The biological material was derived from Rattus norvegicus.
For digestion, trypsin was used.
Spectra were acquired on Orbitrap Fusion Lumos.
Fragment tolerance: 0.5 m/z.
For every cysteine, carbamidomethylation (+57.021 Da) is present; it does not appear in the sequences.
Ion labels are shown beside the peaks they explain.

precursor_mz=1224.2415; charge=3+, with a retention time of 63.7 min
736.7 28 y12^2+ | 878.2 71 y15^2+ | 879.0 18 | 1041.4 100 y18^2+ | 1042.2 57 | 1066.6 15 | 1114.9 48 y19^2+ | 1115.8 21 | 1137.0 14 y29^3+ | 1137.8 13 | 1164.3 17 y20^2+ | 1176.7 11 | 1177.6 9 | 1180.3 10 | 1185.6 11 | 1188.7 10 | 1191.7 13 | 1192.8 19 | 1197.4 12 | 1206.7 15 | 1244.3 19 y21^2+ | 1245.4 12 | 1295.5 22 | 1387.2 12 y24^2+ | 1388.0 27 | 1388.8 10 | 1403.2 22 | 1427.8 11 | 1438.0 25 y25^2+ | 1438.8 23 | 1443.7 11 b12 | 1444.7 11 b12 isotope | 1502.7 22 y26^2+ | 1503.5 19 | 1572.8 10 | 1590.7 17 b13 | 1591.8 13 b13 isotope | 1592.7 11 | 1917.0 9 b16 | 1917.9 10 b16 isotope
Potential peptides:
#1 VYCNMETGQTCVFPTQPSVPQKNWYISPNPK - 0.90
Formula: C163H244N42O49S3
Calculated mass: 3669.7054 Da
Intensity explained: 52%
Backbone bonds with an ion: 10 of 30
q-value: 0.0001
Source protein: Collagen alpha-1(I) chain (Col1a1, P02454)
Position in protein: 1278-1308
Measured neutral mass: 3669.703 Da
Residues the ladder does not order: V1-Y2, C3-M5, G8-T10, P14-Q16, P17-V19, P20-K31